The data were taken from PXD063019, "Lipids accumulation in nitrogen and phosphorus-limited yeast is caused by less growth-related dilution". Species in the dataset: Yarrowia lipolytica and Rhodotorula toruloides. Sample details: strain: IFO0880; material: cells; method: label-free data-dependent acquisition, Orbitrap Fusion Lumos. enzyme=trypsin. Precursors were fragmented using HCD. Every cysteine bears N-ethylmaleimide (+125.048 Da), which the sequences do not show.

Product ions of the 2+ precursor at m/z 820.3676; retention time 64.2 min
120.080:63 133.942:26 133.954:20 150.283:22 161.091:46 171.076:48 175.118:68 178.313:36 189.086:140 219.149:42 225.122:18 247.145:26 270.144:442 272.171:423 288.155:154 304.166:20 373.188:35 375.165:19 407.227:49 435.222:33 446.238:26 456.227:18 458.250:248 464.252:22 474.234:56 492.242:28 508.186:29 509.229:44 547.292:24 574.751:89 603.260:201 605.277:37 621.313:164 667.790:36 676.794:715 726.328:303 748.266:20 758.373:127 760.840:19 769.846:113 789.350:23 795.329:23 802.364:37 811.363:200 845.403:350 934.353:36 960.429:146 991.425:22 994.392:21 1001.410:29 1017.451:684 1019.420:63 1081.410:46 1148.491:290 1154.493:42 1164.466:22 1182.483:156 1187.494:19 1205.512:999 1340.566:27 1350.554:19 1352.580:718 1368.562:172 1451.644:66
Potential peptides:
1) TSVFGMGDSHYWPR: 0.99
PTMs: none
Precursor error: -2.6 ppm
Share of listed intensity explained: 94%
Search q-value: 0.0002
Observed mass: 1638.721 Da
Peptide ends: one end was not made by the enzyme
Peak annotations:
120.080  imm F
161.091  a2
171.076  b2-18
175.118  y1
189.086  b2
219.149  int(VF-28)
247.145  int(VF)
270.144  b3-18
272.171  y2
288.155  b3
304.166  int(VFG)
407.227  a4
435.222  b4
458.250  y3
464.252  a5
474.234  b5-18
492.242  b5
509.229  y8(2+)
574.751  y9(2+)
603.260  y10(2+)
605.277  b6-18
621.313  y4
667.790  y11-18(2+)
676.794  y11(2+)
726.328  y12(2+)
758.373  y5
760.840  y13-18(2+)
769.846  y13(2+)
795.329  b8
811.363  prec-18(2+)
845.403  y6
960.429  y7
991.425  a10
1001.410  b10-18
1017.451  y8
1019.420  b10
1148.491  y9
1154.493  a11
1164.466  b11-18
1182.483  b11
1187.494  y10-18
1205.512  y10
1340.566  a12
1350.554  b12-18
1352.580  y11
1368.562  b12
1451.644  y12